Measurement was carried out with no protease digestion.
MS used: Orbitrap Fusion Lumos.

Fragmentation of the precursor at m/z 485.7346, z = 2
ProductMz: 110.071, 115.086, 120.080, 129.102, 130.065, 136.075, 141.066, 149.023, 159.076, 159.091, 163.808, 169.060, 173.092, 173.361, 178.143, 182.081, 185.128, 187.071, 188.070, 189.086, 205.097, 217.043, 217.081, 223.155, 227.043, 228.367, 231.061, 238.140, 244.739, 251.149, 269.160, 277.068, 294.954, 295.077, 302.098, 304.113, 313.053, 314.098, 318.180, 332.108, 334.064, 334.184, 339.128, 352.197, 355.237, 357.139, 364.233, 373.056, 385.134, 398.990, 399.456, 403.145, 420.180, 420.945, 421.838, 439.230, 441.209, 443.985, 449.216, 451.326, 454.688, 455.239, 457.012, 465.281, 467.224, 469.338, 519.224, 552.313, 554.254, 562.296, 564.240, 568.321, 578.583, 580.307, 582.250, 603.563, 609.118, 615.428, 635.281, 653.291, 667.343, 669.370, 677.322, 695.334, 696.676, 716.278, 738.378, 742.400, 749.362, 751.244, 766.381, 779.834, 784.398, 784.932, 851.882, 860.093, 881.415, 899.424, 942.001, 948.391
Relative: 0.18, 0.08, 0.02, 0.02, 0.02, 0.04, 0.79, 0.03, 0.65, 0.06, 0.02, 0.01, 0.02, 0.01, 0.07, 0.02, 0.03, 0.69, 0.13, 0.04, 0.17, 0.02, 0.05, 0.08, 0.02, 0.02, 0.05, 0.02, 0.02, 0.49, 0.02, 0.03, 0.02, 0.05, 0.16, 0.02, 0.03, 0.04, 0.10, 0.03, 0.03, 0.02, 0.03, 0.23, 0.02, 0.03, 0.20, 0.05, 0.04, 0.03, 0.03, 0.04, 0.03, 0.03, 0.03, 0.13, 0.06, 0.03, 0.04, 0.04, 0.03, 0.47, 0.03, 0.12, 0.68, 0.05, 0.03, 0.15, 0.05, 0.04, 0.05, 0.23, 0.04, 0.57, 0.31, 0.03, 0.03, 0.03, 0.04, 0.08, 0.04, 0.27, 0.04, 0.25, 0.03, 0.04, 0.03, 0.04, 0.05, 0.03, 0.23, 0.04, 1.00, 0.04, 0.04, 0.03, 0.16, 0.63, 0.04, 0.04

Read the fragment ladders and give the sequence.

The precursor m/z of 485.7346 at charge 2+ translates to a neutral mass of 969.455 Da.

Here is the y series, read from the C-terminus and starting from water plus a proton (19.018):
y1 205.097: +186.079 = W
y2 318.180: +113.083 = L/I
y3 455.239: +137.059 = H
y4 568.321: +113.082 = L/I
y5 669.370: +101.049 = T
y6 784.398: +115.028 = D
y7 899.424: +115.026 = D
Last y -> MH+ (whole peptide): 71.04 = A

b ladder (N-terminus first), start = proton (1.007):
b? 187.071: +186.064 = a gap that fits W, or A + D, or E + G (order open)
b? 302.098: +115.027 = D
b? 403.145: +101.047 = T
b? 653.291: +250.146 = a gap that fits H + L/I (order open)
Gap from the last b ion to MH+ - H2O: 299.16 = a gap that fits L/I + W (order open)

So the match is ADDTLHLW, and its mass works out to 969.456 Da. The mass differences alone cannot distinguish L from I.

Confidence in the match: 0.99
Annotation:
| m/z | ion |
|---|---|
| 110.071 | H immonium |
| 159.076 | a2 |
| 159.091 | W immonium |
| 169.060 | b2-H2O |
| 187.071 | b2 |
| 189.086 | int DT-CO |
| 205.097 | y1 |
| 217.081 | int DT |
| 223.155 | int LH-CO |
| 231.061 | int DD |
| 251.149 | int LH |
| 302.098 | b3 |
| 314.098 | int DDT-H2O |
| 318.180 | y2 |
| 332.108 | int DDT |
| 334.184 | int TLH-H2O |
| 352.197 | int TLH |
| 364.233 | int LHL |
| 385.134 | b4-H2O |
| 403.145 | b4 |
| 441.209 | y7-H2O 2+ |
| 455.239 | y3 |
| 465.281 | int TLHL |
| 467.224 | int DTLH |
| 568.321 | y4 |
| 635.281 | b6-H2O |
| 653.291 | b6 |
| 669.370 | y5 |
| 784.398 | y6 |
| 881.415 | y7-H2O |
| 899.424 | y7 |